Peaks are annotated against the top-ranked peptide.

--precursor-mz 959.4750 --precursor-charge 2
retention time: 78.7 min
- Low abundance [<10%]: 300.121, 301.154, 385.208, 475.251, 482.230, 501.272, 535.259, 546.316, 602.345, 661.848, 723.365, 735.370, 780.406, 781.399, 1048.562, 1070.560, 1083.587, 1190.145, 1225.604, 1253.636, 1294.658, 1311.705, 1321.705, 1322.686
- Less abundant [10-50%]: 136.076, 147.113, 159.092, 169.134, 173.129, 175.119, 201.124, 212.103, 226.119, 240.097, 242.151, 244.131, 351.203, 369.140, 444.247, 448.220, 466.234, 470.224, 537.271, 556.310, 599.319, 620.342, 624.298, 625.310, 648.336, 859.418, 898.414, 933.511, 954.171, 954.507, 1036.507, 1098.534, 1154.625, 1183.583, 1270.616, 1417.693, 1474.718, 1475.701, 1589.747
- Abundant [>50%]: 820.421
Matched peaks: y_1 at 147.113; y_3 at 351.203; y_4 at 466.234; y_5 at 537.271; y_6 at 624.298; y_7 at 723.365; y_8 at 820.421; y_9 at 933.511; y_10 at 1036.507; y_11 at 1183.583; y_12 at 1270.616; y_13 at 1417.693; y_14 at 1474.718; y_15 at 1589.747; y_16^2 at 859.418; b_2 at 201.124; b_4 at 444.247; b_5 at 501.272; b_6 at 648.336; b_7 at 735.370; b_10 at 1098.534; b_12 at 1294.658; y_4-H2O at 448.220; a_2 at 173.129; a_6 at 620.342; int(KD) at 244.131; int(KDG) at 301.154; int(PVSAD) at 470.224
Ranked matches: {"SIKDGFSFCIPVSADGFK": 0.99}
PTMs: none
Share of listed intensity explained: 59%
Bond coverage: 15 of 17
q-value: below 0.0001
Source protein: E3 SUMO-protein ligase RanBP2 (Ranbp2, Q9ERU9)
Measured neutral mass: 1916.935 Da
Stretches of unproven order: S1-I2, G16-F17

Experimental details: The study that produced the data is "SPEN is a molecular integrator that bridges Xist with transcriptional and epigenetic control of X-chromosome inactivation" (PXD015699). The biological material was derived from Mus musculus. Enzyme used for proteolysis: trypsin. Recorded with HCD fragmentation (instrument: Q Exactive HF-X).